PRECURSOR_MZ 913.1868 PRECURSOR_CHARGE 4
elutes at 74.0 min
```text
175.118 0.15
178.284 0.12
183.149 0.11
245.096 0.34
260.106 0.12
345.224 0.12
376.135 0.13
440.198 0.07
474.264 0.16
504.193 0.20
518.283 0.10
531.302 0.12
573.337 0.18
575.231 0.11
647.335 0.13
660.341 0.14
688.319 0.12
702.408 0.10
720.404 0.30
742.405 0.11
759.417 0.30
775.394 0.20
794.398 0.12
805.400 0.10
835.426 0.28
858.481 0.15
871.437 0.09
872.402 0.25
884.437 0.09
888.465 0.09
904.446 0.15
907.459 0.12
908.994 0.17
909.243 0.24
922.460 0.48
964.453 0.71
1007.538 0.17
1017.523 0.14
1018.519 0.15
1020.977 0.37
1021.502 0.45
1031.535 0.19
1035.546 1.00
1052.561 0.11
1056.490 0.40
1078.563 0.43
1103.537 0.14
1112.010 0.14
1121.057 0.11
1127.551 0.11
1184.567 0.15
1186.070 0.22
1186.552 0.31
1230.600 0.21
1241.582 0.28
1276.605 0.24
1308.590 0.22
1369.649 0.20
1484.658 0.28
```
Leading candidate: KIEFEQFLPM[Oxidation]MQAISNNKDQGGYEDFVEGLR, 60%; else KIEFEQFLPMM[Oxidation]QAISNNKDQGGYEDFVEGLR, 40%
From protein: Myosin light chain 1/3, skeletal muscle isoform (Myl1, P05977); Location: 101-131; Taxon: Mus musculus; Neutral mass: 3648.718 Da
Matched peaks, assuming the first:
y1	175.118
y3	345.224
y4	474.264
y5	573.337
y6	720.404
y7	835.426
y9	1127.551
y10	1184.567
y11	1241.582
y12	1369.649
y13	1484.658
y17^2	964.453
y18^2	1020.977
y19^2	1056.490
y21^2	1186.070
y23^3	872.402
b5	647.335
b6	775.394
b7	922.460
b8	1035.546
b8^2	518.283
b13^2	805.400
y20-17^2	1112.010
b7-18	904.446
b8-18	1017.523
b8-17	1018.519
int. PM[Oxidation]	245.096
int. MQ	260.106
int. PM[Oxidation]M	376.135
int. PM[Oxidation]MQ	504.193
int. PM[Oxidation]MQA	575.231
int. PM[Oxidation]MQAI	688.319

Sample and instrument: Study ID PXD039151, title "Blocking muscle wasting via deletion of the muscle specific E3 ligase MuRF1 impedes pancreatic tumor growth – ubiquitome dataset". This one is from Mus musculus. Proteins were digested with trypsin. Acquired on Orbitrap Fusion Lumos with HCD.